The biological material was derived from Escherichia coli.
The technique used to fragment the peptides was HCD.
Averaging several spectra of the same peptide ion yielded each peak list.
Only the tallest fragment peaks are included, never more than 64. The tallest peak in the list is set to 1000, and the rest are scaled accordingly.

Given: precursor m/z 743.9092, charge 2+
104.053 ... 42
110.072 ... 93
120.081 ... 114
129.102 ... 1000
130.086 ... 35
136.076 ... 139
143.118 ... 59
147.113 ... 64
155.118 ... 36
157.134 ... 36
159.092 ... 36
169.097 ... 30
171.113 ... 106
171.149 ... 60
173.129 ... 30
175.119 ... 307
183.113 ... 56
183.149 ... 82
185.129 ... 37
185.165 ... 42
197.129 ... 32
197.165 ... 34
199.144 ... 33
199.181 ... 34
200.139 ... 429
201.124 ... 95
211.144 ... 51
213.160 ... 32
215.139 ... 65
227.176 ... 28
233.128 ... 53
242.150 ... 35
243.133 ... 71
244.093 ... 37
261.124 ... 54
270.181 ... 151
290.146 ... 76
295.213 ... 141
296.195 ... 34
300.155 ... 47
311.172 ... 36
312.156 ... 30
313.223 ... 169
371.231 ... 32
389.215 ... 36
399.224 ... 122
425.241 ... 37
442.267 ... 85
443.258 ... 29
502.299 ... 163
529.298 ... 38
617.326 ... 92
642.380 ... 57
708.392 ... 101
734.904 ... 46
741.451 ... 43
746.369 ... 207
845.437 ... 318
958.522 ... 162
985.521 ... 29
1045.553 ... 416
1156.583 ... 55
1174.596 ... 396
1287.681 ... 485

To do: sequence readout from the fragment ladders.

With a charge of 2+, the precursor at m/z 743.9092 amounts to 1485.804 Da as a neutral molecule.

Here is the y series, read from the C-terminus and starting from water plus a proton (19.018):
y1 175.119: +156.101 = R
y2 290.146: +115.027 = perhaps D
y3 389.215: +99.069 = V
y4 502.299: +113.084 = L/I
y5 617.326: +115.027 = D
y6 746.369: +129.043 = E
y7 845.437: +99.068 = V
y8 958.522: +113.085 = L/I
y9 1045.553: +87.031 = S
y10 1174.596: +129.043 = E
y11 1287.681: +113.085 = L/I
The gap from the last y ion to the whole peptide (MH+) is 199.13, which corresponds to a mass that would fit A + K

Take a proton (1.007) as the start and read the b series from the N-terminus:
b2 200.139: +199.132 = a mass that would fit A + K
b3 313.223: +113.084 = L/I
b4 442.267: +129.044 = E
b5 529.298: +87.031 = S
b6 642.380: +113.082 = L/I
b7 741.451: +99.071 = V
b9 985.521: +244.070 = a mass that would fit D + E, or M(+15.99) + P

Partial sequence: [gap 199.132]LESLVEDLV[gap 115.027]R. Leu and Ile weigh the same, so both are written L.

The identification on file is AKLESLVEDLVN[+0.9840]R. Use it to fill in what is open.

Gap 199.132 -> AK (199.132)
Gap 115.027 -> N[+0.9840] (115.027)
Calculated mass 1485.804 Da; observed 1485.804 Da.

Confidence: 99%
Matched peaks:
173.129	internal SL-CO
175.119	y1
183.113	b2-NH3
185.165	internal LV-CO
200.139	b2
201.124	internal SL
213.160	internal LV
215.139	internal LE-CO
243.133	internal LE
290.146	y2
295.213	b3-H2O
296.195	b3-NH3
313.223	b3
371.231	b7++
389.215	y3
425.241	b4-NH3
442.267	b4
502.299	y4
529.298	b5
617.326	y5
642.380	b6
708.392	y12++
734.904	prec-H2O++
741.451	b7
746.369	y6
845.437	y7
958.522	y8
985.521	b9
1045.553	y9
1156.583	y10-H2O
1174.596	y10
1287.681	y11